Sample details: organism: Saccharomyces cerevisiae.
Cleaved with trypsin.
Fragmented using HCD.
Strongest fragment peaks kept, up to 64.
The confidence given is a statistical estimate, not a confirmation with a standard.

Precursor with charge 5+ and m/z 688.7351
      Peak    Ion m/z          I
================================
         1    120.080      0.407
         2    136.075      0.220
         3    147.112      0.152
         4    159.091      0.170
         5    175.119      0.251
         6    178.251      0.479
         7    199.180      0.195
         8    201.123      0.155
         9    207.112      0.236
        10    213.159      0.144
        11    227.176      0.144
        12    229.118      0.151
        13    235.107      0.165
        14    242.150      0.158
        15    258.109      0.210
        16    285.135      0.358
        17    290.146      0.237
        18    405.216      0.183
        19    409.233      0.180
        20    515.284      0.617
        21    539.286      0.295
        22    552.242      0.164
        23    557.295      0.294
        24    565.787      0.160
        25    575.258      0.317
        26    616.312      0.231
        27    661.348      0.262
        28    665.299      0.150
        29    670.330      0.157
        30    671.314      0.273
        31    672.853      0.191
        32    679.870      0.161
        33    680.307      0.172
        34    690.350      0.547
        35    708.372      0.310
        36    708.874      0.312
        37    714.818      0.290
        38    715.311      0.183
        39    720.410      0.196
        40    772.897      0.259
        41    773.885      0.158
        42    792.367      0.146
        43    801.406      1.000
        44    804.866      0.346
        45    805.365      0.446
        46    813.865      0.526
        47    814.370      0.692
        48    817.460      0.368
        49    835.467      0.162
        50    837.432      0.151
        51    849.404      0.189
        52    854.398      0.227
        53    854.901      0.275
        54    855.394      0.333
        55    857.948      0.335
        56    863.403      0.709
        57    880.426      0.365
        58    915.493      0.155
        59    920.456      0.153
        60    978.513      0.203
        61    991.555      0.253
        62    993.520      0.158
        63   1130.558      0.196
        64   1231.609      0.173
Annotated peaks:
175.12: y1 +R
290.15: y2 +D
552.24: y4 +FD
880.43: y7 +NTL
993.52: y8 +I
1130.56: y9 +H
565.79: y9++
1231.61: y10 +T
616.31: y10++
672.85: y11++ +I
708.37: y12++ +A
772.90: y13++ +E
801.41: y14++ +G
857.95: y15++ +I
837.43: y22+++
285.14: b2 +FH
714.82: b12++
813.87: b14++ +PT
863.40: b15++ +V
804.87: b14-H2O++
805.37: b14-NH3++
854.40: b15-H2O++
854.90: b15-NH3++
201.12: int. TV
213.16: int. VI
258.11: int. GEA
120.08: immonium F
708.87: y12++ iso1
814.37: b14++ iso1
Proposed peptide: FHTENADDQDRVPTVIGEAITHINTLFDDR
Match confidence: secure
PTMs: none | Chemical formula: C148H227N43O52 | Calculated monoisotopic mass: 3438.6440 Da | Matched intensity: 53% | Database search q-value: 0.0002 | Precursor neutral mass: 3438.639 Da